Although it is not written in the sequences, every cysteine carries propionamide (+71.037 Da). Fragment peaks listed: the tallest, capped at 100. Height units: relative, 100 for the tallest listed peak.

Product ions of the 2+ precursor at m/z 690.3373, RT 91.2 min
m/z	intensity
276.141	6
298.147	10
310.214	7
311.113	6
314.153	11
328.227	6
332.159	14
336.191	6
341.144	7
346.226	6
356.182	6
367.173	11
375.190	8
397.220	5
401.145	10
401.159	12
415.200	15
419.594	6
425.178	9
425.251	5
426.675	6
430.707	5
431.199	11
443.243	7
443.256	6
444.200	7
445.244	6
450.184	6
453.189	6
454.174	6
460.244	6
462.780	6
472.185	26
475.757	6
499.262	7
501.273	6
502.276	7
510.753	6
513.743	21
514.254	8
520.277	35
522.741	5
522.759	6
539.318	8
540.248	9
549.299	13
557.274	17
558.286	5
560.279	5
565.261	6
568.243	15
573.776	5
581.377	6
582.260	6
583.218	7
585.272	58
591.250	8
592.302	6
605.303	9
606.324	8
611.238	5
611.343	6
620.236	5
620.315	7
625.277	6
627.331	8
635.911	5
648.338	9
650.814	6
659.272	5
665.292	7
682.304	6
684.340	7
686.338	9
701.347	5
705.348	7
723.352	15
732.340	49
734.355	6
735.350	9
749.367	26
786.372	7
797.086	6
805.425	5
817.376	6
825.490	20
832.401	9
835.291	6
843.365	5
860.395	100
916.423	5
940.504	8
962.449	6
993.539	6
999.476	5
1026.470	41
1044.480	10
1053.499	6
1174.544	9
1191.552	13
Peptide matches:
- CPEAIFQPSFLG, 50%
- CPEALFQPSFLG, 50%
Measured neutral mass: 1378.660 Da
Interpreted peaks (top candidate): 336.191 y3, 520.277 y5, 648.338 y6, 401.145 b3, 472.185 b4, 585.272 b5, 732.340 b6, 860.395 b7, 1044.480 b9, 1191.552 b10, 454.174 b4-H2O, 843.365 b7-NH3, 1026.470 b9-H2O, 557.274 a5, 832.401 a7, 332.159 internal PSF, 445.244 internal PSFL

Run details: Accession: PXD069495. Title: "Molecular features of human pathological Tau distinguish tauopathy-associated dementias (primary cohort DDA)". Origin (species): Homo sapiens. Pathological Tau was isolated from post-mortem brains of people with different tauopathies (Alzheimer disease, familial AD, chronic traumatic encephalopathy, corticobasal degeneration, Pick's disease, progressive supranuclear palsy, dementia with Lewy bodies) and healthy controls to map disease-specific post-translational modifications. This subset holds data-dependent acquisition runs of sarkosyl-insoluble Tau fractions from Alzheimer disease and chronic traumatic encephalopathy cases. Recorded for this sample: material: cerebral cortex; clinical group: chronic traumatic encephalopathy; extract: sarkosyl-insoluble fraction. Proteolysis was carried out with trypsin. The data come from timsTOF Pro.